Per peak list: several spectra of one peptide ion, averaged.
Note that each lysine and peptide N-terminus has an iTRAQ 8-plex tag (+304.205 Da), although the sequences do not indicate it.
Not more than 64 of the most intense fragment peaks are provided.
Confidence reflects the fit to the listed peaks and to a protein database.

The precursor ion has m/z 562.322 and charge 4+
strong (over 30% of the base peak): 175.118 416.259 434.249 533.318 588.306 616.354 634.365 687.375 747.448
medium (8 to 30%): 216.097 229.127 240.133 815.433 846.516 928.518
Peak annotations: 175.118 = y1, 216.097 = NT internal, 229.127 = y2-NH3, 416.259 = y4, 434.249 = b1, 533.318 = b2, 588.306 = y6, 616.354 = b3-H2O, 634.365 = b3, 687.375 = y7, 747.448 = b4, 815.433 = y8, 846.516 = b5, 928.518 = y9
First choice: EVTIVNTGTVLQVGDGIAR, 99%
Chemical formula: C90[13C]7H168N27[15N]O32
Theoretical neutral mass: 2245.2585 Da
Cleavages seen: 11 of 18
Source protein: ATP synthase subunit alpha, chloroplastic (atpA, P56757)
Organism: Arabidopsis thaliana
Order not fixed by the main ion series: N6-V10, G14-D15, G16-A18

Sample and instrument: The material is from Arabidopsis thaliana. MS/MS fragmentation: HCD.